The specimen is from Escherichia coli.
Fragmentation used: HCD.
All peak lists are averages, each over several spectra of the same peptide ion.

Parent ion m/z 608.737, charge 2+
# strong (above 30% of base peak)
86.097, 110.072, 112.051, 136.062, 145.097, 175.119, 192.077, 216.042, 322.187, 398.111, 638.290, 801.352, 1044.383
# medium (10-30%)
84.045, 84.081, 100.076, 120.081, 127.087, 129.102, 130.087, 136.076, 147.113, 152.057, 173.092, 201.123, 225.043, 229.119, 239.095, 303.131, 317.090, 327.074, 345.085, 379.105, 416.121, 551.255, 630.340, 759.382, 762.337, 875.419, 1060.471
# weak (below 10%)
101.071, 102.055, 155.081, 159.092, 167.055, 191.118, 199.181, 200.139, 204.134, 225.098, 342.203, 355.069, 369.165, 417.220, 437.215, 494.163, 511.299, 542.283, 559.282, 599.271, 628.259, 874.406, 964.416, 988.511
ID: ATY[Phospho]YSNDFR (0.99)
Formula: C51H70N13O20P
Calculated mass: 1215.4598 Da
Backbone bonds with an ion: 7 of 8
From protein: Elongation factor P (efp, P0A6N4)
Order not fixed by the main ion series: A1-T2
Assignments:
m/z 175.119: y(1)+
m/z 322.187: y(2)+
m/z 437.215: y(3)+
m/z 551.255: y(4)+
m/z 638.290: y(5)+
m/z 801.352: y(6)+
m/z 1044.383: y(7)+
m/z 173.092: b(2)+
m/z 416.121: b(3)+
m/z 155.081: b(2)-H2O+
m/z 398.111: b(3)-H2O+
m/z 145.097: a(2)+
m/z 120.081: imm. F
m/z 136.076: imm. Y
m/z 216.042: imm. Y(ph)